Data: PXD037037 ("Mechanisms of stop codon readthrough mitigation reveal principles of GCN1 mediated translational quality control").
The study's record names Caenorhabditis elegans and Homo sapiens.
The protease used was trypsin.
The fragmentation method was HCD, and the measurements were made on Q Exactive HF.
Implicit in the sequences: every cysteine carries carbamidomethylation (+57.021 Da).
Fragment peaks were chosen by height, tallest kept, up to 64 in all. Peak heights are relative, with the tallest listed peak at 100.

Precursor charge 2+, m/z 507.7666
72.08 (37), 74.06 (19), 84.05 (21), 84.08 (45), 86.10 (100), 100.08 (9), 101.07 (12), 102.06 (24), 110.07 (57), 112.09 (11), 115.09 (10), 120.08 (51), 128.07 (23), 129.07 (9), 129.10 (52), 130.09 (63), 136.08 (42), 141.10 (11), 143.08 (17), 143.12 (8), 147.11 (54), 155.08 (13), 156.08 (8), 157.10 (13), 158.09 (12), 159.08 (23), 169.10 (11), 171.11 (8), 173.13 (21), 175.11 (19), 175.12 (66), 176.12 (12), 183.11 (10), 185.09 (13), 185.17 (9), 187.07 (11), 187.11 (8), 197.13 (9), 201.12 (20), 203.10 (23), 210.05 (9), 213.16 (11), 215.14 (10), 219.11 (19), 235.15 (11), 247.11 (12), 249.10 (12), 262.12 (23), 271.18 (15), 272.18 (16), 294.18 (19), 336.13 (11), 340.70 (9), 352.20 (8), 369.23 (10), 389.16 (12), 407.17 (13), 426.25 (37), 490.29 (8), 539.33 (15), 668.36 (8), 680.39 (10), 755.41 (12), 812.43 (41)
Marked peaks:
- 74.06: a1
- 84.05: Imm-E-H2O
- 86.10: Imm-L/I
- 102.06: Imm-E
- 112.09: Imm-R-NH3
- 158.09: y1-NH3
- 175.11: a2
- 175.12: y1
- 176.12: y1 M+1
- 185.09: b2-H2O
- 203.10: b2
- 272.18: y2
- 352.20: y3-NH3
- 369.23: y3
- 426.25: y4
- 539.33: y5
- 755.41: y7
- 812.43: y8
Rank 1: TTGSELGPPR [near certain, 99%]
Elemental formula: C42H71N13O16 | Calculated monoisotopic mass: 1013.5142 Da | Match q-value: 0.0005 | Measured neutral mass: 1013.519 Da | Order not fixed by the main ion series: S4-E5